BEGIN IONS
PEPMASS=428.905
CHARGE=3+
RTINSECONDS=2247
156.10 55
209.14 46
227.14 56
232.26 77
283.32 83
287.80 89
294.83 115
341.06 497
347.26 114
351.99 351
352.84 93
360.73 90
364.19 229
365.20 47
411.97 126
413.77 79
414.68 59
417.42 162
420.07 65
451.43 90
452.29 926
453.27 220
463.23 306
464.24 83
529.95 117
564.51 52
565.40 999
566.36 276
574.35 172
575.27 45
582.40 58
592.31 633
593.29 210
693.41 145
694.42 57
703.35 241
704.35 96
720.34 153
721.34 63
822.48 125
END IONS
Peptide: [TMTpro]-FIQEVHAH 99%
Modifications: a TMTpro tag on the N-terminus
Explained intensity: 72%
Backbone bonds with an ion: 7 of 7
Measured neutral mass: 1283.693 Da
Cleavage: one end was not made by the enzyme
Ion assignments: 156.10: y1+ | 209.14: y2-H2O+ | 227.14: y2+ | 232.26: y4++ | 283.32: b2++ | 287.80: y5-H2O++ | 360.73: y6++ | 364.19: y3+ | 365.20: y3+ isotope | 411.97: b4++ | 417.42: y7++ | 452.29: b1+ | 453.27: b1+ isotope | 463.23: y4+ | 464.24: y4+ isotope | 529.95: b6++ | 565.40: b2+ or b7++ | 592.31: y5+ | 593.29: y5+ isotope | 693.41: b3+ | 694.42: b3+ isotope | 703.35: y6-NH3+ | 704.35: y6-NH3+ isotope | 720.34: y6+ | 721.34: y6+ isotope | 822.48: b4+

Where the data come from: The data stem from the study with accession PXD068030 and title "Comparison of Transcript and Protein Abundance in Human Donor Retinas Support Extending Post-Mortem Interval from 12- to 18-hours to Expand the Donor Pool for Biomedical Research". The sample analysed here came from Homo sapiens. Experimental condition: material: retina (macular punch inferior to fovea); mixed in multiplex: post-mortem interval 12 h and 18 h, 7 donors; fraction: high pH fraction 22% acetonitrile. Proteins were cut into peptides with trypsin. Precursors were fragmented using CID; instrument: Orbitrap Eclipse. MS2 resolution: low (0.5 m/z tolerance).